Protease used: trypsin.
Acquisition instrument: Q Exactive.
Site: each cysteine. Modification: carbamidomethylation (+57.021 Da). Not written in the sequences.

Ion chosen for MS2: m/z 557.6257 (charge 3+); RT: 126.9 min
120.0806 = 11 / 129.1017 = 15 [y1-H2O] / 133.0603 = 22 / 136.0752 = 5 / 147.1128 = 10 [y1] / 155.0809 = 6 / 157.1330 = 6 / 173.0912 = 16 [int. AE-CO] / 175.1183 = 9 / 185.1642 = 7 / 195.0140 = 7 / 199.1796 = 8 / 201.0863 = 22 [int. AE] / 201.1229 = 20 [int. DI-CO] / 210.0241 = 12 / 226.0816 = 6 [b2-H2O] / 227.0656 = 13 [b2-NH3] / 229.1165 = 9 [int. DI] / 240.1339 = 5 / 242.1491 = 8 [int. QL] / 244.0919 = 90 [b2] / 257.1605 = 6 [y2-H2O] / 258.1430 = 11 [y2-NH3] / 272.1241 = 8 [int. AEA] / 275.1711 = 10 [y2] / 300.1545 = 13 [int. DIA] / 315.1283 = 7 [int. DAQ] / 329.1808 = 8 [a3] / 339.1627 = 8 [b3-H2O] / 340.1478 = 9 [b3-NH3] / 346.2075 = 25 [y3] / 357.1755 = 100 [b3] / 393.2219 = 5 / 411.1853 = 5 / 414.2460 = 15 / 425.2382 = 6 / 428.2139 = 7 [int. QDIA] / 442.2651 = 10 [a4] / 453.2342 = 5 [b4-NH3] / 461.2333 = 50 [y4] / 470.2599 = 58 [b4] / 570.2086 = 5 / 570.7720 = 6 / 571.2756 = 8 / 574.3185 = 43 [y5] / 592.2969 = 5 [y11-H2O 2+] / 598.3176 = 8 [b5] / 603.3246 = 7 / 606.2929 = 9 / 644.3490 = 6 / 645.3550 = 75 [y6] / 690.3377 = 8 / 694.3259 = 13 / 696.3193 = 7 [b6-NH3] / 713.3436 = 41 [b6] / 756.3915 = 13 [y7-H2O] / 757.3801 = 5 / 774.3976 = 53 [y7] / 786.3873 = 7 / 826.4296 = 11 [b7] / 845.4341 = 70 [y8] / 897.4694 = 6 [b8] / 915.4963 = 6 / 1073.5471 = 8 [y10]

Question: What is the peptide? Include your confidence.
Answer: DQLIQDIAEAIDAQK
Probability correct: 0.99

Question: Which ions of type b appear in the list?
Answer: b2, b3, b4, b5, b6, b7 and b8.

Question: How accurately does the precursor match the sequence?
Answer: Error +1.8 ppm vs. calculated m/z 557.6247.

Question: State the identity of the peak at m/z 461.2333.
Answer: The ion y4 gives the peak at m/z 461.2333; it corresponds to the last 4 residues (DAQK), charge 1+.

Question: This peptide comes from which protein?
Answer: Probable DNA binding protein (PA3940, Q9HX76), residues 6 to 20.